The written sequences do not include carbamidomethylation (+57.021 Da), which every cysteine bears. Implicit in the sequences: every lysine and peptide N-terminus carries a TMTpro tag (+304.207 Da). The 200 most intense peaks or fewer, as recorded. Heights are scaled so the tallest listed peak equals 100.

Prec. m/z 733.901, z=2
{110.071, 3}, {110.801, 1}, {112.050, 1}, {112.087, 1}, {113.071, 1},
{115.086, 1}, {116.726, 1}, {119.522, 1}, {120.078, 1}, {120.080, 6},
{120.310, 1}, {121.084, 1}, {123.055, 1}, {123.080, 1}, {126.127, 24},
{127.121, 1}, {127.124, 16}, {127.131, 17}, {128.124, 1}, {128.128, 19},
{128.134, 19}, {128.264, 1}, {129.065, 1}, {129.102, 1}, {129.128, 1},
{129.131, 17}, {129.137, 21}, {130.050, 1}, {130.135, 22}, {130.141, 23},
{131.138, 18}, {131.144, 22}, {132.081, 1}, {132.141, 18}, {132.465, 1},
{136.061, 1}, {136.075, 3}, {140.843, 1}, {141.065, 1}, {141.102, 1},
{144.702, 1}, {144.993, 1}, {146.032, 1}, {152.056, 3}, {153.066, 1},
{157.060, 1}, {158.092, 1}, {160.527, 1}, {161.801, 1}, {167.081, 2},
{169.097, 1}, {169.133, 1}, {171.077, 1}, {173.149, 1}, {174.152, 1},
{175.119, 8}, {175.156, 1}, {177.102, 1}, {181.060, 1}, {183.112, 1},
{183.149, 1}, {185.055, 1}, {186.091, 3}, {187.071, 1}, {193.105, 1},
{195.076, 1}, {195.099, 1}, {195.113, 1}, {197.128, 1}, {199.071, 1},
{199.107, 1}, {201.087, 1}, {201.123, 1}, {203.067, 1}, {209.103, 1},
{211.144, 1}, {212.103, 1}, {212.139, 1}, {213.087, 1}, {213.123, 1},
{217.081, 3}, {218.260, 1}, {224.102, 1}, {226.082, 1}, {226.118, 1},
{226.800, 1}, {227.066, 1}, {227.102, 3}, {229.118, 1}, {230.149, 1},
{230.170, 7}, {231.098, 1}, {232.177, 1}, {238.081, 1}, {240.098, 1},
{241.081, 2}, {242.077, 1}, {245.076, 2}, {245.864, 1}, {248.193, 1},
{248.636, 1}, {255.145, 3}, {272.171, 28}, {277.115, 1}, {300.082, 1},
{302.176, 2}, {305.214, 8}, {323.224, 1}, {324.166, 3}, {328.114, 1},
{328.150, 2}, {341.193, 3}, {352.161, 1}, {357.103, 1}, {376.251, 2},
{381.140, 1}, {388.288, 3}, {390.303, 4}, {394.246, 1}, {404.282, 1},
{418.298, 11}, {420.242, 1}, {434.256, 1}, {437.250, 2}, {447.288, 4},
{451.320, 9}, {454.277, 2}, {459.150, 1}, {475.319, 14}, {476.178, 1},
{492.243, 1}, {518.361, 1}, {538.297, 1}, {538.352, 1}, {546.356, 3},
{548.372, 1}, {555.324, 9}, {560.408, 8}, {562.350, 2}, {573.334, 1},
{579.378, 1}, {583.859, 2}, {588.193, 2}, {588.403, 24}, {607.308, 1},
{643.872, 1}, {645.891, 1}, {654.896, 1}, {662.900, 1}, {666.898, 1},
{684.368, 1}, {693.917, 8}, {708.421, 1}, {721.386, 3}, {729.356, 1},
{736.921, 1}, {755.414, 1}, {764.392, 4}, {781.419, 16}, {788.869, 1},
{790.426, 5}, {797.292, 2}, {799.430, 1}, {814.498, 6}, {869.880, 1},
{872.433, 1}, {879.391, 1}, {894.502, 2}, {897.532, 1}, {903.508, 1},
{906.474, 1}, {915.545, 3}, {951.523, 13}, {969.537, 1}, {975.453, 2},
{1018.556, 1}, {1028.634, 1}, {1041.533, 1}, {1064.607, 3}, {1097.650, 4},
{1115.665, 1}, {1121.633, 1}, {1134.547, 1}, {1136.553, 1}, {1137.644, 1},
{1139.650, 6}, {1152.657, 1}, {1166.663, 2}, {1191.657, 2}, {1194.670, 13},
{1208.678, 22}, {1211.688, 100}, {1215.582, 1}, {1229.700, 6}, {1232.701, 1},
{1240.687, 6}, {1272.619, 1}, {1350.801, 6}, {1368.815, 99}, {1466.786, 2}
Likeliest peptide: LGIPETIS(+79.97)PR [confident]
PTMs: phosphorylation on S8; Elemental formula: C56[13C]7H109N14[15N]2O21P; Explained intensity: 48%; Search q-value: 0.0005; Species: Mus musculus; Neutral mass: 1465.787 Da; Residues the ladder does not order: P4-E5
Matched peaks: R-NH3 immonium (112.087); reporter ion (126.127); reporter ion (127.121); reporter ion (127.124); reporter ion (127.131); reporter ion (128.124); reporter ion (128.128); reporter ion (128.134); reporter ion (129.128); reporter ion (129.131); reporter ion (129.137); reporter ion (130.135); reporter ion (130.141); reporter ion (131.138); reporter ion (131.144); reporter ion (132.141); y1-NH3 (158.092); y1 (175.119); y2-NH3 (255.145); y2 (272.171); whole tag (305.214); int(PET) (328.150); y3-H3PO4 (341.193); a1 (390.303); b1 (418.298); y4-H3PO4 (454.277); b2 (475.319); y5-H3PO4 (555.324); a3 (560.408); b3 (588.403); y6-H3PO4 (684.368); y7-H3PO4 (781.419); b5 (814.498); y7 (879.391); y8-H3PO4 (894.502); b6-H2O (897.532); b6 (915.545); y9-H3PO4 (951.523); y8-NH3 (975.453); b7 (1028.634); b8-H3PO4 (1097.650); p (1466.786)

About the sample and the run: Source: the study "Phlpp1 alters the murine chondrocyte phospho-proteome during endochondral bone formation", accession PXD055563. Sample origin: Mus musculus. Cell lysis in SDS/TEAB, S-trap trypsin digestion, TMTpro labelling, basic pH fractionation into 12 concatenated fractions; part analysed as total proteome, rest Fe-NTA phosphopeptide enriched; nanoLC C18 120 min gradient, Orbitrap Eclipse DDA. Experimental condition: material: chondrocytes; extract: phosphopeptide enriched (Fe-NTA); fraction: 12. The proteins underwent trypsin digestion.